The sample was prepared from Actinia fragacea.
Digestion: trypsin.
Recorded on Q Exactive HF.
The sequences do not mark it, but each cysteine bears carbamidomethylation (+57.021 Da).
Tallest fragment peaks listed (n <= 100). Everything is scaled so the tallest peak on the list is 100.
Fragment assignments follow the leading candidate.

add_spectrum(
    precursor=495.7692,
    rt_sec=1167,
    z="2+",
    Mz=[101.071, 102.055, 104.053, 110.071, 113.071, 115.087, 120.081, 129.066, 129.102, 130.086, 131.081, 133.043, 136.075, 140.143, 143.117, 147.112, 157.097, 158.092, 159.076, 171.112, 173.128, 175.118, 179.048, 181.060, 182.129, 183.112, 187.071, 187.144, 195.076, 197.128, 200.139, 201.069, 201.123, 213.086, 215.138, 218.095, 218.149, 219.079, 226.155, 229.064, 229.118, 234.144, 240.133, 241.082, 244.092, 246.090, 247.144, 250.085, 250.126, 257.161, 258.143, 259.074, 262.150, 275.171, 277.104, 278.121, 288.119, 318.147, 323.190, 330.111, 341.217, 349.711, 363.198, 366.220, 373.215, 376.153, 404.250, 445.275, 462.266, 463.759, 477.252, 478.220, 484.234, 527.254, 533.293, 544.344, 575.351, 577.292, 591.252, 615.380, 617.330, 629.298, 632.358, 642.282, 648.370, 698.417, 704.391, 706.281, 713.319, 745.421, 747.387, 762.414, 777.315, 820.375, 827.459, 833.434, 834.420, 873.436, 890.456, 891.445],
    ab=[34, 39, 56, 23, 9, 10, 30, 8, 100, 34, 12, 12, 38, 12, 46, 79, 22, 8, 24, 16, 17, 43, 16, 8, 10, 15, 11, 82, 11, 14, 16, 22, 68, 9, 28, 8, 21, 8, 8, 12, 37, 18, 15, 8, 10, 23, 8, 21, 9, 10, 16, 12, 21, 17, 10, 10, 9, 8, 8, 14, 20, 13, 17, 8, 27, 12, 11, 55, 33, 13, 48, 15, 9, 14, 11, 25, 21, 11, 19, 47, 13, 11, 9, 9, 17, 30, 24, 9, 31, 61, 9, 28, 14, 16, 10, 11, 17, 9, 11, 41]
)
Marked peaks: 147.112 = y1, 275.171 = y2, 445.275 = y4, 544.344 = y5, 615.380 = y6, 762.414 = y7, 229.118 = b2, 376.153 = b3, 129.102 = y1-H2O, 130.086 = y1-NH3, 257.161 = y2-H2O, 258.143 = y2-NH3, 698.417 = y7-CH4SO, 827.459 = y8-CH4SO, 201.123 = a2, 318.147 = int. M[Oxidation]AV, 341.217 = int. AVGL, 101.071 = imm(Q), 102.055 = imm(E), 104.053 = imm(M)
First choice: VEM[Oxidation]AVGLQK
Probability: 99%
Elemental formula: C42H75N11O14S; Theoretical neutral mass: 989.5216 Da; Precursor error: +2.3 ppm; Matched intensity: 34%; Backbone bonds with an ion: 6 of 8; Neutral mass: 989.524 Da; Order not shown by the fragments: V1-E2, G6-L7
Further peaks fit a co-eluting peptide: TGEEIVSTR [z=2] - 159.076 = b2, 175.118 = y1, 288.119 = b3, 363.198 = y3, 462.266 = y4, 575.351 = y5, 704.391 = y6, 833.434 = y7, 890.456 = y8